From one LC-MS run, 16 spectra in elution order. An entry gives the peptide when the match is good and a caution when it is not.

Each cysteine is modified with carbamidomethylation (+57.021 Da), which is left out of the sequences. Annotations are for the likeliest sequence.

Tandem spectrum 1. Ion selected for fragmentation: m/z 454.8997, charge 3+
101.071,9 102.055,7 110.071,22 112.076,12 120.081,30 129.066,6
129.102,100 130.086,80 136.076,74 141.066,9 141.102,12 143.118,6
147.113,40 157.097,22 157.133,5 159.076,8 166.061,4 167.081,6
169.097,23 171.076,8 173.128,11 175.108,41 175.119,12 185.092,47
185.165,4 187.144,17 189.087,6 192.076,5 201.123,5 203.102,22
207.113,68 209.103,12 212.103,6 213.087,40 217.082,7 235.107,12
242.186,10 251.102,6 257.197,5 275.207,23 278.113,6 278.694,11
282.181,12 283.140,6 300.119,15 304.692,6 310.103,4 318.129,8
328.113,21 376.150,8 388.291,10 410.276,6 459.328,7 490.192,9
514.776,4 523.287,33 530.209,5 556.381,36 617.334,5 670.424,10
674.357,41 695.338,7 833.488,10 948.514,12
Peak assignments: 129.102: y1-H2O; 130.086: y1-NH3; 136.076: imm. Y; 185.092: b2-H2O; 175.108: a2; 147.113: y1; 213.087: int(DP); 556.381: y5; 523.287: y9^2; 169.097: int(PA); 275.207: y2; 203.102: b2; 328.113: int(DPD); 300.119: b3-H2O; 282.181: int(PAI); 948.514: y8; 141.102: int(PA-CO); 278.694: y5^2; 242.186: int(IK); 833.488: y7; 670.424: y6; 388.291: y3; 490.192: int(PDYN); 318.129: b3; 376.150: int(PDY); 459.328: y4; 217.082: int(TD); 410.276: int(PAIK); 278.113: int(YN); 189.087: int(TD-CO); 212.103: int(NP); 283.140: int(NPA); 530.209: b5; 257.197: y2-H2O; 514.776: y9-NH3^2
Possible peptides:
* TTDPDYNPAIKK: 0.90
Chemical formula: C60H95N15O21; Bond coverage: 10 of 11; Precursor neutral mass: 1361.677 Da

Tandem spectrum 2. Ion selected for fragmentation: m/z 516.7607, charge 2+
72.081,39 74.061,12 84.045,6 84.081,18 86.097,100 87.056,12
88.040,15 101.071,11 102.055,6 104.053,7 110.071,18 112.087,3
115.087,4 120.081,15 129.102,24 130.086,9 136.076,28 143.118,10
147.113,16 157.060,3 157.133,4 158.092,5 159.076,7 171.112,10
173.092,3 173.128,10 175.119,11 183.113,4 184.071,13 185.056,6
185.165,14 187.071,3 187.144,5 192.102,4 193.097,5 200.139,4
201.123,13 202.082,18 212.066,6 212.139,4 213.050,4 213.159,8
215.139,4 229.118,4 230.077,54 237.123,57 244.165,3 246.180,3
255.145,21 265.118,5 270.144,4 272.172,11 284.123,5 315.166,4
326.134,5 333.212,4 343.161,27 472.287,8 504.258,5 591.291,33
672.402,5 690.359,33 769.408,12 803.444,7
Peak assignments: 86.097: imm. L/I; 230.077: b2; 72.081: imm. V; 591.291: y5; 690.359: y6; 343.161: b3; 255.145: y2-NH3; 202.082: a2; 88.040: imm. D; 185.165: int(IV-CO); 201.123: int(DI-CO); 74.061: imm. T; 87.056: a1; 175.119: y1; 272.172: y2; 213.159: int(IV); 803.444: y7; 104.053: imm. M; 212.066: b2-H2O; 326.134: b3-NH3; 504.258: y4; 158.092: y1-NH3; 229.118: int(DI); 213.050: b2-NH3; 315.166: a3; 112.087: imm. R-NH3
Possible peptides:
* NDIVSTMPR: 0.99
Chemical formula: C42H73N13O15S; Bond coverage: 6 of 8; Precursor neutral mass: 1031.507 Da

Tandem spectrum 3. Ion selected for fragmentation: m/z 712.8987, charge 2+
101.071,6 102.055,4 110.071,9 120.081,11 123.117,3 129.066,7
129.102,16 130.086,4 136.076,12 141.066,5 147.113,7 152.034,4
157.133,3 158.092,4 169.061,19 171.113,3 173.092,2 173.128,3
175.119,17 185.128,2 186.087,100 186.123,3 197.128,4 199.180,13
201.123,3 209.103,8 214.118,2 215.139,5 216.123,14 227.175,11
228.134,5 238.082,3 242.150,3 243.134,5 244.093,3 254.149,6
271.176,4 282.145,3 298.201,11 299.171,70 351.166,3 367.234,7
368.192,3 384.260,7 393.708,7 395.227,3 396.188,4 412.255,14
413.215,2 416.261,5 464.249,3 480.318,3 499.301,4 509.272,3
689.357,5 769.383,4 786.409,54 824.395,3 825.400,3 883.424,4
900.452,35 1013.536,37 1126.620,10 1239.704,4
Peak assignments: 186.087: b2; 299.171: b3; 786.409: y7; 1013.536: y9; 900.452: y8; 169.061: b2-NH3; 175.119: y1; 412.255: b4; 199.180: int(LI-CO); 227.175: int(LI); 1126.620: y10; 384.260: a4; 393.708: y7^2; 101.071: imm. Q; 228.134: int(IN); 689.357: y6; 416.261: y3; 271.176: a3; 158.092: a2; 883.424: y8-NH3; 102.055: imm. E; 769.383: y7-NH3; 1239.704: y11; 242.150: int(QL); 282.145: b3-NH3; 395.227: b4-NH3
Possible peptides:
* GQLIINPGSEQIR: 0.99
Chemical formula: C61H105N19O20; Bond coverage: 8 of 12; Precursor neutral mass: 1423.783 Da

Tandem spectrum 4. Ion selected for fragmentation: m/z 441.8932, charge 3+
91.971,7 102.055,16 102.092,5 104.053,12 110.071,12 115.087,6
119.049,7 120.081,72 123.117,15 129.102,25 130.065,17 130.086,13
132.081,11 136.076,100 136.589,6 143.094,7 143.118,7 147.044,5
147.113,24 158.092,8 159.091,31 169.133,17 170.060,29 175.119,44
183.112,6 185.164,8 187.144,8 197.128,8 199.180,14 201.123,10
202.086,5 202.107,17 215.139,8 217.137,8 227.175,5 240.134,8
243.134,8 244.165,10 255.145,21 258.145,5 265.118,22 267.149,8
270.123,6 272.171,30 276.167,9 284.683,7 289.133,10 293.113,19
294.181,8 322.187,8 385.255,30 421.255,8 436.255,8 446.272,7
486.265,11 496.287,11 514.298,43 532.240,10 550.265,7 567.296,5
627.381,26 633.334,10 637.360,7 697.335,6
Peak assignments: 136.076: imm. Y; 175.119: y1; 514.298: y4; 385.255: y3; 272.171: y2; 627.381: y5; 265.118: a2; 255.145: y2-NH3; 293.113: b2; 102.055: imm. E; 104.053: imm. M; 496.287: y4-H2O; 532.240: b5-H2O; 240.134: int(VGT-H2O); 158.092: y1-NH3; 136.589: y2^2; 258.145: int(VGT)
Possible peptides:
* YEVGTM(+15.99)IEIPR: 0.99
Chemical formula: C58H94N14O19S; Bond coverage: 6 of 10; Precursor neutral mass: 1322.658 Da

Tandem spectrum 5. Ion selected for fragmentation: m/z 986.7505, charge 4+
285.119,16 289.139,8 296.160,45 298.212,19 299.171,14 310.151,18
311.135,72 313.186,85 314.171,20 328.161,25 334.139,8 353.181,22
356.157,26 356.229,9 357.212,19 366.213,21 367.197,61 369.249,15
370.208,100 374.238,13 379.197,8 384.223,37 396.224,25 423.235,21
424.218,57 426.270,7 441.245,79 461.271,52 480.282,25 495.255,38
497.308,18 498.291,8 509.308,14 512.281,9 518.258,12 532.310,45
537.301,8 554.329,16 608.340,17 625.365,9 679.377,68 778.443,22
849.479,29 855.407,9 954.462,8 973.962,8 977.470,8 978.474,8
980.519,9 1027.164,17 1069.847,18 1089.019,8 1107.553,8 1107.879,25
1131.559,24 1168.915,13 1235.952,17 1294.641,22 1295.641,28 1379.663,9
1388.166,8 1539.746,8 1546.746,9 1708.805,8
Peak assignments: 370.208: b3; 313.186: int(QAL); 441.245: b4; 679.377: y6; 424.218: b4-NH3; 461.271: y4; 532.310: y5; 296.160: int(ALE-H2O); 384.223: int(QALA); 849.479: y8; 1295.641: y12 13C; 328.161: int(QQA); 353.181: b3-NH3; 778.443: y7; 1294.641: y12; 423.235: b4-H2O; 314.171: int(ALE); 298.212: int(LAL); 357.212: y3-NH3; 310.151: int(AHT); 608.340: b6-NH3; 554.329: b5; 369.249: int(ALAL); 374.238: y3; 980.519: y9; 625.365: b6; 356.229: y3-H2O; 973.962: y18^2; 1539.746: b29-NH3^2; 334.139: int(EFG); 977.470: y28^3; 1708.805: y16; 537.301: b5-NH3
Possible peptides:
* LQQALALEFGVQQDKVTGAHTYGGHGEQMAVFASQVK: 0.90
Chemical formula: C174H271N49O54S; Bond coverage: 15 of 36; Precursor neutral mass: 3942.973 Da

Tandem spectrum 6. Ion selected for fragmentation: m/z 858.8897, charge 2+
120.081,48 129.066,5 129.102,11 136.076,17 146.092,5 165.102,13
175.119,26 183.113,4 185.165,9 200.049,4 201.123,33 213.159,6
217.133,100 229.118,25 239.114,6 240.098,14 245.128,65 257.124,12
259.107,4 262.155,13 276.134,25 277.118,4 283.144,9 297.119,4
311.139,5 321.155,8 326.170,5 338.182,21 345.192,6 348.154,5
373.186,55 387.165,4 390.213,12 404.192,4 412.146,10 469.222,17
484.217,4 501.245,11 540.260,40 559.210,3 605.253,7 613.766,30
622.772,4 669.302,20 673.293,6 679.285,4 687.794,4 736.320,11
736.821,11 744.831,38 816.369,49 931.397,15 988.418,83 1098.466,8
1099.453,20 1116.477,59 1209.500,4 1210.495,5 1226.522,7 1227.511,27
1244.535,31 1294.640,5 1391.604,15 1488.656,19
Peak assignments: 217.133: int(PF-CO); 988.418: y8; 245.128: int(PF); 1116.477: y9; 373.186: int(PFQ); 816.369: y6; 120.081: imm. F; 540.260: y4; 744.831: y12^2; 201.123: a2; 1244.535: y10; 613.766: y10-H2O^2; 1227.511: y10-NH3; 175.119: y1; 229.118: b2; 276.134: int(FQ); 338.182: y2; 669.302: y5; 1099.453: y9-NH3; 1488.656: y12; 469.222: y3; 136.076: imm. Y; 931.397: y7; 1391.604: y11; 257.124: int(QQ); 501.245: int(PFQQ); 736.821: y12-NH3^2 13C; 736.320: y12-NH3^2; 1098.466: y9-H2O; 321.155: y2-NH3; 1226.522: y10-H2O; 673.293: int(PFQQGD); 326.170: b3; 348.154: int(FEA); 259.107: int(FE-H2O); 622.772: y10^2; 277.118: int(FE); 404.192: int(FQQ); 687.794: y11-NH3^2
Possible peptides:
* VEPFQQGDFEAMYR: 0.99
Chemical formula: C77H109N19O24S; Bond coverage: 12 of 13; Precursor neutral mass: 1715.765 Da

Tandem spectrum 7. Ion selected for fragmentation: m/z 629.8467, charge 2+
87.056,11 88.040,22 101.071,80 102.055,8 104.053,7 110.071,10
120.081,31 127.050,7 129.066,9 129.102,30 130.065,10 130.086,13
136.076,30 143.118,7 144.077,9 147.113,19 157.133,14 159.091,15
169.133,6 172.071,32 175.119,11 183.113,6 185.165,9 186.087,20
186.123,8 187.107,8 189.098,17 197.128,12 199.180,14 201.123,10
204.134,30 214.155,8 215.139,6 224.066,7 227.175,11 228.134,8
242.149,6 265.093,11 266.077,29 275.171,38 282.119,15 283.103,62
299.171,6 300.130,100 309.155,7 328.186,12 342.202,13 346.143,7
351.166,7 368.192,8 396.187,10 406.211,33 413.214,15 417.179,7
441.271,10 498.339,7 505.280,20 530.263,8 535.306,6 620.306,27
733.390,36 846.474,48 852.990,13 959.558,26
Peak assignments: 300.130: b3; 101.071: imm. Q; 283.103: b3-NH3; 846.474: y8; 275.171: y3; 733.390: y7; 406.211: y4; 172.071: b2; 204.134: y2; 129.102: y1-H2O; 620.306: y6; 959.558: y9; 88.040: imm. D; 186.087: int(GQ); 505.280: y5; 147.113: y1; 413.214: b4; 282.119: b3-H2O; 199.180: int(IL-CO); 130.086: y1-NH3; 342.202: int(LLD); 328.186: int(LDV); 227.175: int(IL); 87.056: a1; 396.187: b4-NH3; 441.271: int(LLDV); 129.066: int(AG); 144.077: a2; 187.107: y2-NH3; 186.123: y2-H2O; 214.155: int(QI-CO); 346.143: int(DVM); 417.179: int(DVMA); 104.053: imm. M; 242.149: int(QI); 535.306: y10-H2O^2; 299.171: int(GQI)
Possible peptides:
* NGQILLDVMAGK: 0.99
Chemical formula: C54H95N15O17S; Bond coverage: 10 of 11; Precursor neutral mass: 1257.679 Da

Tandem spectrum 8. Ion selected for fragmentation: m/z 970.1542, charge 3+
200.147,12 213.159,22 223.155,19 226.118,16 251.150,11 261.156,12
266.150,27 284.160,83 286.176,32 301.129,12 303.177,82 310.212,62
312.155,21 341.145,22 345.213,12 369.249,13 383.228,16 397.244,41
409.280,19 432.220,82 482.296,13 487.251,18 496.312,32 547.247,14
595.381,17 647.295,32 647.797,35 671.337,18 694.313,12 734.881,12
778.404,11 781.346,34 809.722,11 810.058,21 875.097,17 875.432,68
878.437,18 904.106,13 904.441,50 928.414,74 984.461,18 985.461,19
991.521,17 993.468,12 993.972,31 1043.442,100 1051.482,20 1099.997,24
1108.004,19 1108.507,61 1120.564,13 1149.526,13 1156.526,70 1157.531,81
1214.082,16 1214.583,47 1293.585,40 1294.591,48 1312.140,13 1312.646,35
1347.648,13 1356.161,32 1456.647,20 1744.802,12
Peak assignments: 1043.442: y8; 284.160: int(VSP); 432.220: y3; 303.177: y2; 1157.531: y19^2; 928.414: y7; 1156.526: y9; 310.212: int(PVL); 1294.591: y10 13C; 397.244: int(SPVL); 1293.585: y10; 1312.646: y22^2 13C; 647.797: y10^2 13C; 781.346: y6; 286.176: b3; 647.295: y10^2; 266.150: int(VSP-H2O); 213.159: int(VL); 1456.647: y11; 223.155: int(HI-CO); 409.280: int(PVLV); 1108.004: y18^2; 984.461: y16-H2O^2; 875.097: y22^3; 595.381: b6; 1214.082: y20^2; 383.228: b4; 547.247: y4; 1312.140: y22^2; 904.106: y23^3; 482.296: b5; 694.313: y5; 993.468: y16^2; 301.129: int(YH); 251.150: int(HI)
Possible peptides:
* VVSPVLVNDKNSSLYHIDFSFDEQR: 0.99
Chemical formula: C130H198N34O42; Bond coverage: 17 of 24; Precursor neutral mass: 2907.441 Da

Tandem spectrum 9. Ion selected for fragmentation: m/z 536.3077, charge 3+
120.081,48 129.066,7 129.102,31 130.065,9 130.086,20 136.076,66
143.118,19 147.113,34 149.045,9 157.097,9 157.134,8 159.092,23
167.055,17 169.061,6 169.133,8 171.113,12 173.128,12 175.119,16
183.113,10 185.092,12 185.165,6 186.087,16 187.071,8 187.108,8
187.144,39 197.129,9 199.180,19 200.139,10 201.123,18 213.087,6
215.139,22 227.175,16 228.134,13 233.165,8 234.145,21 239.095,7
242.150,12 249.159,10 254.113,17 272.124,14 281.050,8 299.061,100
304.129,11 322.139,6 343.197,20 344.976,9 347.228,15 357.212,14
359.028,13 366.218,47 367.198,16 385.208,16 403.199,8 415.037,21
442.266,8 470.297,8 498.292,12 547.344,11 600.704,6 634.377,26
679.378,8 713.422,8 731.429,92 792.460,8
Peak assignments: 731.429: y7; 136.076: imm. Y; 366.218: y7^2; 187.144: a2; 147.113: y1; 129.102: y1-H2O; 634.377: y6; 215.139: b2; 234.145: y2; 343.197: b3; 130.086: y1-NH3; 254.113: int(PSS-H2O); 385.208: int(IPSS); 347.228: y3; 272.124: int(PSS); 357.212: y7-H2O^2; 498.292: int(PSSIL); 304.129: int(GYT-H2O); 547.344: y5; 197.129: b2-H2O; 442.266: b4; 713.422: y7-H2O; 322.139: int(GYT)
Possible peptides:
* TLQVGYTIPSSILSK: 0.99
Chemical formula: C73H123N17O23; Bond coverage: 9 of 14; Precursor neutral mass: 1605.901 Da

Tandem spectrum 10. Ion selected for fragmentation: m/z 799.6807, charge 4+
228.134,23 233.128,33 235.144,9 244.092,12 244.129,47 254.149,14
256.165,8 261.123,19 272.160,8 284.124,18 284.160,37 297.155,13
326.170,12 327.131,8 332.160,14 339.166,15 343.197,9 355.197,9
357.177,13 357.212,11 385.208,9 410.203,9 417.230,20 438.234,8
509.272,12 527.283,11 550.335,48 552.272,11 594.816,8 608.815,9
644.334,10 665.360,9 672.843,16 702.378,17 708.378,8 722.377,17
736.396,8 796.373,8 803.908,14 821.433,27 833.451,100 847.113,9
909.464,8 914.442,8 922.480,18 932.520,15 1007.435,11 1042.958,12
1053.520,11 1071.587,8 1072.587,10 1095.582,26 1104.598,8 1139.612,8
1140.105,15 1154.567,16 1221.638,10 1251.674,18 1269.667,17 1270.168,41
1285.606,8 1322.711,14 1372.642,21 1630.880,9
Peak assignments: 833.451: y7; 550.335: y4; 244.129: int(TAA); 1270.168: y24^2 13C; 284.160: b3-H2O; 1095.582: y9; 228.134: int(AGV); 417.230: y7^2; 1251.674: y11; 284.124: int(PAD); 1269.667: y24^2; 932.520: y8; 1140.105: y22^2 13C; 803.908: b17-NH3^2; 254.149: int(VTA-H2O); 332.160: int(PYA); 1322.711: y12; 527.283: b6-H2O; 357.212: int(TAAL); 343.197: int(VTAA); 665.360: y5; 385.208: b4-H2O; 736.396: y6; 256.165: int(AAL); 272.160: int(VTA); 1139.612: y22^2
Possible peptides:
* TTVTAALPYANGGVHIGHLAGVYVPADIYVR: 0.90
Chemical formula: C147H227N39O41; Bond coverage: 10 of 30; Precursor neutral mass: 3194.694 Da

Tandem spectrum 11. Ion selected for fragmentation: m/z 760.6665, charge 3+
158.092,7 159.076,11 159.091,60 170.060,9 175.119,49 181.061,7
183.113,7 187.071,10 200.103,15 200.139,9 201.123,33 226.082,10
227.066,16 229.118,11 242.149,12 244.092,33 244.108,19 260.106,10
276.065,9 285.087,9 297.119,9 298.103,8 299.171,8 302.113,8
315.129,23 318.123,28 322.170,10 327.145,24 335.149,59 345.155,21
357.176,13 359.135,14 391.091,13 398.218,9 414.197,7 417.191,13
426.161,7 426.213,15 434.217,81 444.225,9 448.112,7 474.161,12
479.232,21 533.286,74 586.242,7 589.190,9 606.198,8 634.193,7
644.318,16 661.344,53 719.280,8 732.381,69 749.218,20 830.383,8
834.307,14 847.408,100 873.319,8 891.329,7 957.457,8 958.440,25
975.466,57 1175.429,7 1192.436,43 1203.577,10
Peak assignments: 847.408: y7; 434.217: y3; 533.286: y4; 732.381: y6; 159.091: imm. W; 335.149: y2; 975.466: y8; 661.344: y5; 175.119: y1; 1192.436: b10; 201.123: int(TV); 244.092: int(QD); 318.123: y2-NH3; 958.440: y8-NH3; 327.145: b3-H2O; 315.129: int(QDA); 345.155: b3; 479.232: y8-H2O^2; 244.108: b2; 644.318: y5-NH3; 200.103: int(AQ); 426.213: b4-H2O; 834.307: b7; 359.135: int(DGW); 391.091: int(CDD); 417.191: y3-NH3; 357.176: int(DIQ); 242.149: int(IQ); 474.161: int(DDGW); 159.076: int(GT); 229.118: int(DI); 260.106: int(VC); 187.071: int(DA); 1203.577: y10; 444.225: b4; 276.065: int(CD); 302.113: int(WD); 719.280: b6; 873.319: b8-H2O; 957.457: y8-H2O; 830.383: y7-NH3; 299.171: int(AQV); 158.092: y1-NH3; 586.242: b5-H2O; 891.329: b8; 183.113: int(TV-H2O); 414.197: int(DAQV); 448.112: int(CDDG)
Possible peptides:
* WGTVCDDGWDIQDAQVVCR: 0.98
Chemical formula: C96H142N28O33S2; Bond coverage: 16 of 18; Precursor neutral mass: 2278.978 Da

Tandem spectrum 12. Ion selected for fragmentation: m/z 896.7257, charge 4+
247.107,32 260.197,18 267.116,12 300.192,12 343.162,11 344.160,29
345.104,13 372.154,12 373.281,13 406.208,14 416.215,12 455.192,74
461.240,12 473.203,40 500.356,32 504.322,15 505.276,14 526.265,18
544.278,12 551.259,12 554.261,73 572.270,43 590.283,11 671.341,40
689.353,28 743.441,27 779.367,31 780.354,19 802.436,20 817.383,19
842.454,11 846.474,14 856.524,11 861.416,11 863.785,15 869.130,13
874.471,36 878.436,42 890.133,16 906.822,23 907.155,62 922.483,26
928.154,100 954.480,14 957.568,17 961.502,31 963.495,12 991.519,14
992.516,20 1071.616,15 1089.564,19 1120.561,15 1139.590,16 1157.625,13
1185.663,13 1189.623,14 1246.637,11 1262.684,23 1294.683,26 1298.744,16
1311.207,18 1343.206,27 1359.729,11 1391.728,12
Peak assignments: 928.154: y25^3; 572.270: b5-H2O; 473.203: b4-H2O; 671.341: b6-H2O; 500.356: y4; 689.353: b6; 743.441: y6; 1343.206: y24^2; 922.483: y16-CH4SO^2; 1294.683: y23^2; 1262.684: y23-CH4SO^2; 802.436: b7; 992.516: b19-H2O^2; 1311.207: y24-CH4SO^2; 957.568: y8; 1298.744: y11; 1139.590: y20^2; 1071.616: y9; 954.480: y16^2; 505.276: int(PPPNV); 406.208: int(PPPN); 1189.623: b11-H2O; 1185.663: y10; 1391.728: y25^2; 300.192: int(TVV); 461.240: int(PYTV); 372.154: b3-H2O; 1359.729: y25-CH4SO^2; 856.524: y7; 590.283: b5
Possible peptides:
* EPYTVVIPPPNVTGVLHMGHM(+15.99)LNNTIQDILVR: 0.50
* EPYTVVIPPPNVTGVLHM(+15.99)GHMLNNTIQDILVR: 0.40
Precursor neutral mass: 3582.874 Da

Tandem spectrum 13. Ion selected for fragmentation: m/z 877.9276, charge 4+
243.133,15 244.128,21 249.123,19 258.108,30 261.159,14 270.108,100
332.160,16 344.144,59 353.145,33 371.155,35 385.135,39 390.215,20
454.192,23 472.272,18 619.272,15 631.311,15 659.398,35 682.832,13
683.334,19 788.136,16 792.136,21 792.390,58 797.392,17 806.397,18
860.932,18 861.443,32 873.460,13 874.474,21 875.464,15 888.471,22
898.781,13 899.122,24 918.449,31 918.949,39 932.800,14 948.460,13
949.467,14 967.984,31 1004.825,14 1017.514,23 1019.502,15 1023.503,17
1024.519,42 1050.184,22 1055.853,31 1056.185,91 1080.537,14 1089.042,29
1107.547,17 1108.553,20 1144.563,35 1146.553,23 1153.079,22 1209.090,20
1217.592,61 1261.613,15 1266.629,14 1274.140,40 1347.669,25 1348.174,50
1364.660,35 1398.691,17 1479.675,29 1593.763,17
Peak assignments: 270.108: int(DPG); 1056.185: y27^3 13C; 1217.592: y10; 344.144: b3; 792.390: y27^4 13C; 1348.174: y22^2 13C; 1024.519: y17^2; 1274.140: y21^2; 918.949: y15^2 13C; 385.135: int(DDPG); 371.155: int(PGDT); 1144.563: y19-NH3^2; 1364.660: y11; 659.398: y5; 967.984: y16^2; 918.449: y15^2; 1055.853: y27^3; 258.108: int(EQ); 1089.042: y18^2; 1479.675: y12; 1347.669: y22^2; 899.122: y22^3 13C; 1017.514: y8; 1146.553: y9; 1153.079: y19^2; 888.471: y7; 244.128: int(DK); 792.136: y27^4; 390.215: y3; 1209.090: y20-NH3^2; 249.123: int(TF); 683.334: y11^2 13C; 860.932: y14^2; 1023.503: y26^3; 619.272: int(PGDTTF); 243.133: int(LE); 1080.537: y18-NH3^2; 261.159: int(FL); 682.832: y11^2; 898.781: y22^3
Possible peptides:
* IDDPGDTTFLEQELVDKLDFAEENDRIWGK: 0.99
Chemical formula: C155H234N38O55; Bond coverage: 18 of 29; Precursor neutral mass: 3507.681 Da

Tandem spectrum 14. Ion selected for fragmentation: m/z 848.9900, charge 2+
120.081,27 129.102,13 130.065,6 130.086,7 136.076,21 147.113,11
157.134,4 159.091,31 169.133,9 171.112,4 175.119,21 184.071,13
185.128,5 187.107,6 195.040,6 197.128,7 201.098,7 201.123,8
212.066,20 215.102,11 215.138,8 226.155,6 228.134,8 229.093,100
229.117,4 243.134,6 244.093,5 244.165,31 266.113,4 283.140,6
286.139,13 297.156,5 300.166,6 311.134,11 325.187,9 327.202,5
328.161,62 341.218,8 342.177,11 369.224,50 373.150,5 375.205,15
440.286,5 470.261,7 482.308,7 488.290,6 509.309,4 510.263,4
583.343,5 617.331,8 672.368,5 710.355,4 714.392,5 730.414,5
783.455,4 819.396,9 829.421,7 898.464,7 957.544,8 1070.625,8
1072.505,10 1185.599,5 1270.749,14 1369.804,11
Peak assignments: 229.093: b2; 328.161: b3; 244.165: y2; 212.066: b2-NH3; 375.205: y3; 1270.749: y11; 129.102: y1-H2O; 1369.804: y12; 311.134: b3-NH3; 147.113: y1; 228.134: int(IN); 215.138: int(LE-CO); 957.544: y8; 617.331: y5; 341.218: int(LIN); 1070.625: y9; 201.123: int(SL); 201.098: a2; 470.261: int(NLLE); 130.086: y1-NH3; 226.155: y2-H2O; 187.107: int(VS); 243.134: int(LE); 488.290: y4; 300.166: a3; 730.414: y6; 783.455: y14-NH3^2
Possible peptides:
* NNVVSLINLLELMPK: 0.99
Chemical formula: C76H133N19O22S; Bond coverage: 11 of 14; Precursor neutral mass: 1695.965 Da

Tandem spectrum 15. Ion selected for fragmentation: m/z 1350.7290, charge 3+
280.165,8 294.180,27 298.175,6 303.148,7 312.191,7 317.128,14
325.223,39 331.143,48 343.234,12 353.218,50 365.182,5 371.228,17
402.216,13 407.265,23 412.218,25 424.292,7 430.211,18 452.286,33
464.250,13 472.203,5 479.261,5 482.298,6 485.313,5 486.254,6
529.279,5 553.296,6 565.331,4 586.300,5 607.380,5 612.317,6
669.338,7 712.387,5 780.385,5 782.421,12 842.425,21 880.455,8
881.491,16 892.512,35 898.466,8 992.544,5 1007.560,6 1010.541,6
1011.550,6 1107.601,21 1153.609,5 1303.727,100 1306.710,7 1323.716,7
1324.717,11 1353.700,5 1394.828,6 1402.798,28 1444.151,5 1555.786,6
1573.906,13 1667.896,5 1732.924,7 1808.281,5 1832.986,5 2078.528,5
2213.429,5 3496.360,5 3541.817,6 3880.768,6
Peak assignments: 1303.727: y12; 353.218: b4-H2O; 331.143: int(CGI); 892.512: y8; 452.286: int(PVGVV); 1402.798: y13; 294.180: y2; 412.218: int(PVTN); 407.265: y3; 842.425: b8; 1107.601: y10; 430.211: int(VCGI); 371.228: b4; 317.128: int(VCG); 343.234: a4; 1324.717: b13 13C; 280.165: int(PVT-H2O); 312.191: int(PLT); 1323.716: b13; 1732.924: y16; 298.175: int(PVT); 482.298: int(PLTGI); 486.254: int(PTSTV); 612.317: int(PVGVVC); 1153.609: b11; 472.203: int(INED); 607.380: y5
Possible peptides:
* TVGIINEDPLTGITEIAEPVGVVCGIVPVTNPTSTVIFK: 0.90
Chemical formula: C182H301N43O58S; Bond coverage: 12 of 38; Precursor neutral mass: 4049.165 Da

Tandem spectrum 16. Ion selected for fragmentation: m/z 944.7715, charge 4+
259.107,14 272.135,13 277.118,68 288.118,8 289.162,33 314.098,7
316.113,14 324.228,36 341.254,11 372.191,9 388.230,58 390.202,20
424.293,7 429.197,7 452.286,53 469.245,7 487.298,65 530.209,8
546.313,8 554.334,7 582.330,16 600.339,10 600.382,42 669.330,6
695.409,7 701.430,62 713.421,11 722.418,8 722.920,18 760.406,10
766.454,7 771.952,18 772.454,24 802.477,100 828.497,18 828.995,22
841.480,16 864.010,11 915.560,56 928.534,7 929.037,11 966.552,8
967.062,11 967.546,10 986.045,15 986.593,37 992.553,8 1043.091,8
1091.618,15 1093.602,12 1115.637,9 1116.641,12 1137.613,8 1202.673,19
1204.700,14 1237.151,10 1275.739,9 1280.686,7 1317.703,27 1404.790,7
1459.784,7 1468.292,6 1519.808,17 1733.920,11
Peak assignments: 802.477: y7; 277.118: b2; 487.298: y4; 701.430: y6; 388.230: y3; 915.560: y8; 452.286: int(PILQ); 600.382: y5; 986.593: y9; 324.228: int(LPI); 289.162: y2; 1317.703: y12; 390.202: b3; 1202.673: y11; 841.480: b7; 582.330: b5-H2O; 259.107: b2-H2O; 316.113: int(AED); 272.135: y2-NH3; 1116.641: y10 13C; 713.421: b6; 967.062: b18^2 13C; 600.339: b5; 372.191: b3-H2O; 1115.637: y10; 288.118: int(AES); 992.553: b9-NH3; 966.552: b18^2; 1459.784: y28-NH3^2; 695.409: b6-H2O; 429.197: int(IAED); 469.245: b4-H2O; 1468.292: y28^2
Possible peptides:
* EFLPILQPAAESGRPLLVIAEDVDSEALTTLVVNR: 0.99
Chemical formula: C169H279N43O54; Bond coverage: 17 of 34; Precursor neutral mass: 3775.057 Da

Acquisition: Enzymatic digestion was performed using trypsin. Which instrument and fragmentation? Q Exactive and HCD.